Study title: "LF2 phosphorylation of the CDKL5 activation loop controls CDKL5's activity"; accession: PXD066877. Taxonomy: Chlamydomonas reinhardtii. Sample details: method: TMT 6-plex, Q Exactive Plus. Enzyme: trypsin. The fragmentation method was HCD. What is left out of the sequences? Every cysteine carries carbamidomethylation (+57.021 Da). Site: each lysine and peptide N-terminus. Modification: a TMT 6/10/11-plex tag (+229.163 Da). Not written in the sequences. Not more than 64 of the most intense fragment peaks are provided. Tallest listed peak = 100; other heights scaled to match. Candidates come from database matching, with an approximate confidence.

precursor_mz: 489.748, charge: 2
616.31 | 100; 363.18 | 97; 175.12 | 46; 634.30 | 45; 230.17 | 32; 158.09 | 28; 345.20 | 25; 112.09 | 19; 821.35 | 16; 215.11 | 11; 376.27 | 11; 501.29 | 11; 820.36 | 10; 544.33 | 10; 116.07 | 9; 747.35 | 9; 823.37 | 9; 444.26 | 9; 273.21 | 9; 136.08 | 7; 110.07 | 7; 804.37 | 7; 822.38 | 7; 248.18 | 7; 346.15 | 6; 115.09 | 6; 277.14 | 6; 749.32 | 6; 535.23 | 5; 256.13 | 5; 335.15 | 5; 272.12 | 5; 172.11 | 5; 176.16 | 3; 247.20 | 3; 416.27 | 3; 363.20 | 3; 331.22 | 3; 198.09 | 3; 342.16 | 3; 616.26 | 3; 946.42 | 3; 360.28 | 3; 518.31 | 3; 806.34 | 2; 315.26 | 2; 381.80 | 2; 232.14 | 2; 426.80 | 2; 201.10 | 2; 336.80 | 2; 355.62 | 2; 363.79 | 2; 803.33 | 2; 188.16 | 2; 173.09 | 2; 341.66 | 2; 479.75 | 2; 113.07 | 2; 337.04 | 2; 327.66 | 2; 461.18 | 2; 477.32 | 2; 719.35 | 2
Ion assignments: [(175.12, "y1"), (232.14, "y2"), (363.18, "y3"), (535.23, "y5"), (634.30, "y6"), (345.20, "b1"), (444.26, "b2"), (501.29, "b3"), (616.31, "b4"), (747.35, "b5"), (804.37, "b6"), (158.09, "y1-NH3"), (215.11, "y2-NH3"), (346.15, "y3-NH3"), (461.18, "y4-NH3"), (416.27, "a2"), (719.35, "a5"), (272.12, "VGD internal"), (112.09, "R-NH3 immonium"), (230.17, "cleaved tag")]
Best hit: DVGDMGR, very high
Elemental formula: C36[13C]4H68N11[15N]O14S
Explained intensity: 70%
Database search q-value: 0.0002